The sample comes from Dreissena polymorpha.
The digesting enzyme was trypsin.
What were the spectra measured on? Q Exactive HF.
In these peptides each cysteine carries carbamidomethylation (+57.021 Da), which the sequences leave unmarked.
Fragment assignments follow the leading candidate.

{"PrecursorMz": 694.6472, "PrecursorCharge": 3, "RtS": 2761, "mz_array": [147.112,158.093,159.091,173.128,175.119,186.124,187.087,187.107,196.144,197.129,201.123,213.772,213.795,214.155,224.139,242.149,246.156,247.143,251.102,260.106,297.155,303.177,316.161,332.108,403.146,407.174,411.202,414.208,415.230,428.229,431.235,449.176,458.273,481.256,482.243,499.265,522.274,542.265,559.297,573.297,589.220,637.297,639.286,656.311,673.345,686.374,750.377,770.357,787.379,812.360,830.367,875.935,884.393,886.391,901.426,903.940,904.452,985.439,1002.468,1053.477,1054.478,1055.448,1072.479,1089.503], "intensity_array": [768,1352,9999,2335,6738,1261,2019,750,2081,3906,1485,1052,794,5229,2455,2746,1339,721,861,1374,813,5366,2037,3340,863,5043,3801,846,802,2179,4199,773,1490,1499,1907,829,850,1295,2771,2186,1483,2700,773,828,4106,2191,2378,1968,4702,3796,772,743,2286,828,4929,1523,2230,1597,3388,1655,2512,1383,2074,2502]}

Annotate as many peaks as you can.
158.09 y1-NH3, 159.09 Imm-W, 175.12 y1, 214.16 a2, 224.14 b2-H2O, 242.15 b2, 246.16 y2, 251.10 internal-YS, 303.18 y3, 332.11 internal-SED, 403.15 internal-ASED, 411.20 b3-NH3, 414.21 y4-NH3, 428.23 b3, 431.24 y4, 481.26 b4-H2O, 482.24 b4-NH3, 499.27 b4, 542.27 y5-NH3, 559.30 y5, 656.31 y6-NH3, 770.36 y7-NH3, 787.38 y7, 812.36 b7-H2O, 830.37 b7, 884.39 y8-NH3, 901.43 y8, 985.44 y9-NH3, 1002.47 y9, 1072.48 y10-NH3, 1089.50 y10

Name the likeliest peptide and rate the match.
1. QLWASEDYSTNNNQQGAR | 99%

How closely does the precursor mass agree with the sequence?
Since the calculated m/z is 694.6472, the error works out to 0.0 ppm.

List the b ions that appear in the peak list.
b2, b3, b4 and b7.

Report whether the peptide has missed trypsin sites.
It has none.

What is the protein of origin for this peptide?
galactosylceramidase (DPMN_165280, A0A9D4IUG5), residues 249 to 266 (shared; other genes: 1).